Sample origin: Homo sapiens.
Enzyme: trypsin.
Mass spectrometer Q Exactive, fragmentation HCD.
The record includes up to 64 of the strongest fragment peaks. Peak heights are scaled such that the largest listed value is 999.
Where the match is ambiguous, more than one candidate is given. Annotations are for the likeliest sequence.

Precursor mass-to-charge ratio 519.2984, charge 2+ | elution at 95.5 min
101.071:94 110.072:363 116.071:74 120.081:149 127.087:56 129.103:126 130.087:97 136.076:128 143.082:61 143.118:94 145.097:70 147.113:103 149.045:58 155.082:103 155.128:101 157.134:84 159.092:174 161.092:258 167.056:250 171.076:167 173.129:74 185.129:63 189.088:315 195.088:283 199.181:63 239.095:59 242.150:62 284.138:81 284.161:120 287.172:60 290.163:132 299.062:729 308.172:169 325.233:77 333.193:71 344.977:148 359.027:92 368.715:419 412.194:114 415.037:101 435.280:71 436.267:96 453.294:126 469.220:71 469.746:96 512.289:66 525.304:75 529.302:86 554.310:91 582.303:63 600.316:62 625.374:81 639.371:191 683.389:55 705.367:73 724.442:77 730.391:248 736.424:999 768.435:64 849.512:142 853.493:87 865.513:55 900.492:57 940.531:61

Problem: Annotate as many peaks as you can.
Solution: y1 155.128, y3 325.233, y4 453.294, y5 639.371, y6 736.424, y6++ 368.715, y7 849.512, b2 189.088, y4-H2O 435.280, y4-NH3 436.267, b2-H2O 171.076, b3-H2O 284.161, a2 161.092, int. PWQG 469.220, int. PWQGL 582.303, imm Q 101.071, imm W 159.092

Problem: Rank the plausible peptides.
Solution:
1. TSLPWQGLK[Label:13C(6)15N(2)], probability 99%